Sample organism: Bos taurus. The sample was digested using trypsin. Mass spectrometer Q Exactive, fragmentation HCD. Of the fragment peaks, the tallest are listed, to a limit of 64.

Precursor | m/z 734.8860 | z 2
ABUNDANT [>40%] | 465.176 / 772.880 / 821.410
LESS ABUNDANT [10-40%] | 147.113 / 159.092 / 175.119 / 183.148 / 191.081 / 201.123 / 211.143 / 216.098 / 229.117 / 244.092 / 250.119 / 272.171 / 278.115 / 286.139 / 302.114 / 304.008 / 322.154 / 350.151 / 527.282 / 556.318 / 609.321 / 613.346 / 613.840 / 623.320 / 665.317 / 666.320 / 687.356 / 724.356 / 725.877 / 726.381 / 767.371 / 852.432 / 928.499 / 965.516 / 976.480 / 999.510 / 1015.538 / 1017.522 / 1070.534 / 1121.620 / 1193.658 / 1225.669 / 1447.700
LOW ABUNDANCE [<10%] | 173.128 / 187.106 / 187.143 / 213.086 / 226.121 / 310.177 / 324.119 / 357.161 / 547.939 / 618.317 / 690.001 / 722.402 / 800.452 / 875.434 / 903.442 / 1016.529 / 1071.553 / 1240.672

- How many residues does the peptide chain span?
  13 residues long.

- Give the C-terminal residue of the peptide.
  R = arginine.

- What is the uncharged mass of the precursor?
  Mass (neutral) 1467.757 Da, computed as (m/z − 1.00728) × 2.

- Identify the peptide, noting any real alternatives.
  QDPLSQLMNGPIR
Certainty: 99%

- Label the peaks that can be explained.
  y9 (1015.538), y6 (687.356), parent-NH3^2 (726.381), y11 (1225.669), b2 (244.092), parent-H2O^2 (725.877), y11^2 (613.346), y5 (556.318), y1 (175.119), y8 (928.499), a2 (216.098), y7 (800.452), b3-NH3 (324.119)

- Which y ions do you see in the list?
  y1, y5, y6, y7, y8, y9 and y11.

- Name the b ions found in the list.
  b2.